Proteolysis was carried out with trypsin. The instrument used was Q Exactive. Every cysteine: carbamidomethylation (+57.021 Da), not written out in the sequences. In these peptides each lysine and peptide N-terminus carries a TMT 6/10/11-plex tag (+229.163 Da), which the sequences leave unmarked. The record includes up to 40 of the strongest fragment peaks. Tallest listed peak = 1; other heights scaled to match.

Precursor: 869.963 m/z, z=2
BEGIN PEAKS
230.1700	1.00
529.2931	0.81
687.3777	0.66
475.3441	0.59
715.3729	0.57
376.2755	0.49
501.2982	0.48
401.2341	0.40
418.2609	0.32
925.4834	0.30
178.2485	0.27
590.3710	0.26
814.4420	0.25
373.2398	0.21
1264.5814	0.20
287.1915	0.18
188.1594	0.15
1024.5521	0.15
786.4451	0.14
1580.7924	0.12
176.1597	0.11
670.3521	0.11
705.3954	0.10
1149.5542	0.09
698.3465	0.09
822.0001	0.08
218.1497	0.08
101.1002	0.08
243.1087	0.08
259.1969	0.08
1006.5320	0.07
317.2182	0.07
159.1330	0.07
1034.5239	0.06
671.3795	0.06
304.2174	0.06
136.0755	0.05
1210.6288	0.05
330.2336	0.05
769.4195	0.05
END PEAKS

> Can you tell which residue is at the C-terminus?
Lysine (K)

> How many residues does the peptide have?
11 residues long.

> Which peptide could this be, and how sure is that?
GNQWVGYDDVK
Confidence: very high, 99%

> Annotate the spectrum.
ion	m/z
imm Y	136.0755
tag ion	230.1700
internal NQ	243.1087
a1	259.1969
b1	287.1915
a2	373.2398
y1	376.2755
b2	401.2341
y2	475.3441
a3	501.2982
b3	529.2931
y3	590.3710
a4	687.3777
b4-17	698.3465
y4	705.3954
b4	715.3729
a5	786.4451
b5	814.4420
y6	925.4834
y7-18	1006.5320
y7	1024.5521
b7	1034.5239
b8	1149.5542
y8	1210.6288
b9	1264.5814

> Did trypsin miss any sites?
None were missed.